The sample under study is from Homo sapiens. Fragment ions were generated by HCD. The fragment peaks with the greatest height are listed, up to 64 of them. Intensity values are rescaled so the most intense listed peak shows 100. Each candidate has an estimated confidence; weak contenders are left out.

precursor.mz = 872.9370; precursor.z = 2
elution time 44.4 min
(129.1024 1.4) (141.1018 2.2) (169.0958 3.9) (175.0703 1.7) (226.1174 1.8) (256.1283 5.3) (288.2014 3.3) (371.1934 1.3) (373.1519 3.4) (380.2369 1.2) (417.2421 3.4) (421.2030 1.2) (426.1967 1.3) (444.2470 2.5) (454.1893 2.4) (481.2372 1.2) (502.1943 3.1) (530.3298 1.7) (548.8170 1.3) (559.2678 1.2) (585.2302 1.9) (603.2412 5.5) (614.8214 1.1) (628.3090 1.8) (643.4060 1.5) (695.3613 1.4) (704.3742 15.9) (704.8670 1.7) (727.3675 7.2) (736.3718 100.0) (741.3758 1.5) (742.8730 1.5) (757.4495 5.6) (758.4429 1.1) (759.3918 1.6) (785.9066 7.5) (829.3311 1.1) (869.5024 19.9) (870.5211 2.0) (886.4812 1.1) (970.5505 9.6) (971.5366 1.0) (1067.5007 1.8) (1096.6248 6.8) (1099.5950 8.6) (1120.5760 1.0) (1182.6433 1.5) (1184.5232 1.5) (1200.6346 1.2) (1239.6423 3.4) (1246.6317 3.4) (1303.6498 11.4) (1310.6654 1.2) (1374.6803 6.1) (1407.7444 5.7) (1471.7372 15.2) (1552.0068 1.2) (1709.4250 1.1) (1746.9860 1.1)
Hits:
1) SSVPAGM(ox)ETPELIELR - secure
Modifications: oxidation on M7; Theoretical neutral mass: 1743.8713 Da; Precursor mass error: -6.8 ppm; Bonds covered: 12 of 15; From protein: Splicing factor 3B subunit 2 (SF3B2, Q13435); Location: 752-767; Observed mass: 1743.859 Da; Order taken from the database: P10-E11, L15-R16
Fragment assignments:
(129.1024 1.4)[?] (141.1018 2.2)[internal PA-CO] (169.0958 3.9)[internal PA] (175.0703 1.7)[b2] (226.1174 1.8)[internal PAG] (256.1283 5.3)[b3-H2O] (288.2014 3.3)[y2] (371.1934 1.3)[b4] (373.1519 3.4)[internal PAGM(ox)] (380.2369 1.2)[?] (417.2421 3.4)[y3] (421.2030 1.2)[?] (426.1967 1.3)[?] (444.2470 2.5)[?] (454.1893 2.4)[?] (481.2372 1.2)[b6-H2O] (502.1943 3.1)[internal PAGM(ox)E] (530.3298 1.7)[y4] (548.8170 1.3)[?] (559.2678 1.2)[?] (585.2302 1.9)[?] (603.2412 5.5)[internal PAGM(ox)ET] (614.8214 1.1)[?] (628.3090 1.8)[?] (643.4060 1.5)[y5] (695.3613 1.4)[?] (704.3742 15.9)[y13-CH4SO^2] (704.8670 1.7)[?] (727.3675 7.2)[y13-H2O^2] (736.3718 100.0)[y13^2] (741.3758 1.5)[?] (742.8730 1.5)[?] (757.4495 5.6)[?] (758.4429 1.1)[?] (759.3918 1.6)[?] (785.9066 7.5)[y14^2] (829.3311 1.1)[?] (869.5024 19.9)[y7] (870.5211 2.0)[?] (886.4812 1.1)[?] (970.5505 9.6)[y8] (971.5366 1.0)[?] (1067.5007 1.8)[?] (1096.6248 6.8)[?] (1099.5950 8.6)[y9] (1120.5760 1.0)[?] (1182.6433 1.5)[?] (1184.5232 1.5)[?] (1200.6346 1.2)[?] (1239.6423 3.4)[y11-CH4SO] (1246.6317 3.4)[y10] (1303.6498 11.4)[y11] (1310.6654 1.2)[?] (1374.6803 6.1)[y12] (1407.7444 5.7)[y13-CH4SO] (1471.7372 15.2)[y13] (1552.0068 1.2)[?] (1709.4250 1.1)[?] (1746.9860 1.1)[?]